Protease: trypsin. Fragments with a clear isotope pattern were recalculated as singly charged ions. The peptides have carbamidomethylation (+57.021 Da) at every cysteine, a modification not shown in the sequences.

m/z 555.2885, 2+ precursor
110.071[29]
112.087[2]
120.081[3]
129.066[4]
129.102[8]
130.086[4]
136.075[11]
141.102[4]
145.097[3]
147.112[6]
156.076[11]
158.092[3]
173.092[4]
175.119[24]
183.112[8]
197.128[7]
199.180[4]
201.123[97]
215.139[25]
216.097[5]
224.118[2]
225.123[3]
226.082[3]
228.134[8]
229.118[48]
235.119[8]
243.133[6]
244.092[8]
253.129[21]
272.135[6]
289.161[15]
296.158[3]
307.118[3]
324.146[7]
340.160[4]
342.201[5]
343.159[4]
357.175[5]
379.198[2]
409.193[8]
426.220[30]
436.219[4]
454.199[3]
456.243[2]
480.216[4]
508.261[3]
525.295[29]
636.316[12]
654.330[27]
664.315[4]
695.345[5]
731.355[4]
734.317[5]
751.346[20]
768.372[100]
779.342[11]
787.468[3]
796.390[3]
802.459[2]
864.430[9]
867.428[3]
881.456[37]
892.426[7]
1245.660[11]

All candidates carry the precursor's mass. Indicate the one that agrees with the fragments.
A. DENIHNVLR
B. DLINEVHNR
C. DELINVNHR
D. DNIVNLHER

DLINEVHNR (B). Matches (b and y ions) = 1 for A, 9 for B, 3 for C and 2 for D.

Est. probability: 99%
Ion assignments:
* 110.071 = H immonium
* 112.087 = R-NH3 immonium
* 158.092 = y1-NH3
* 175.119 = y1
* 201.123 = a2
* 216.097 = internal NE-CO
* 226.082 = internal NE-H2O
* 228.134 = internal IN
* 229.118 = b2
* 244.092 = internal NE
* 272.135 = y2-NH3
* 289.161 = y2
* 342.201 = b3
* 343.159 = internal NEV
* 357.175 = internal INE
* 409.193 = y3-NH3
* 426.220 = y3
* 456.243 = b4
* 480.216 = internal NEVH
* 508.261 = y4-NH3
* 636.316 = y5-H2O
* 654.330 = y5
* 751.346 = y6-NH3
* 768.372 = y6
* 864.430 = y7-NH3
* 881.456 = y7